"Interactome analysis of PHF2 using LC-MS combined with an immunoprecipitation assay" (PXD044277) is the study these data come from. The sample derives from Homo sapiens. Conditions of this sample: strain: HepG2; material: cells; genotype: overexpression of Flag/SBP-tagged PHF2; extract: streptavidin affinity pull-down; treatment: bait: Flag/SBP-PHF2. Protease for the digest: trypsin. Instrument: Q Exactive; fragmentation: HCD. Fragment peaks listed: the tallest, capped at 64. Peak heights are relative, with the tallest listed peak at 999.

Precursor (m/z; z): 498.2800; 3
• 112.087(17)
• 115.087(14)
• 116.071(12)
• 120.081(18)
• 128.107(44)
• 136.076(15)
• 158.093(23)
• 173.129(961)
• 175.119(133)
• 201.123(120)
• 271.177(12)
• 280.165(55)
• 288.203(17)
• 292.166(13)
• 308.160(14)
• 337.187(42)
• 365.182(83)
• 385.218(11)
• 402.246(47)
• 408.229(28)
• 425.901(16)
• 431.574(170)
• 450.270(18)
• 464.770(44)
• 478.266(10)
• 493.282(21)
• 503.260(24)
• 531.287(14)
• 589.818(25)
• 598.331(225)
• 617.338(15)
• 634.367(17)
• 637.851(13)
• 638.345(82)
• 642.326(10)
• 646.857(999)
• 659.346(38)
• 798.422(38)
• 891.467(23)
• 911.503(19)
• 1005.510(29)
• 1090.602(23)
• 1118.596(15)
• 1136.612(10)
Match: SLPD[-18.0106]LGLRQENIR - 0.90
Mods: dehydration on D4
Formula: C64H109N21O20
Matched intensity: 91%
Cleavages seen: 10 of 12
Protein: Pyruvate carboxylase, mitochondrial (PC, P11498)
Residues: 356-368
Taxon: Homo sapiens
Neutral mass: 1491.818 Da
Residues the ladder does not order: S1-L2, D4-L5
Fragment matches: 646.857 y11++, 173.129 a2, 598.331 y10++, 431.574 y11+++, 175.119 y1, 201.123 b2, 365.182 PD[-18.0106]LG internal, 638.345 y11-NH3++, 280.165 b3-H2O, 402.246 y3, 464.770 y7++, 798.422 y6-NH3, 659.346 y5, 408.229 y6++, 589.818 y10-NH3++, 158.093 y1-NH3, 493.282 y8++, 911.503 y7-NH3, 112.087 immonium R-NH3, 288.203 y2, 634.367 PD[-18.0106]LGLR internal, 308.160 LPD[-18.0106] internal, 531.287 y4, 637.851 y11-H2O++, 271.177 y2-NH3, 385.218 y3-NH3, 478.266 PD[-18.0106]LGL internal, 642.326 y5-NH3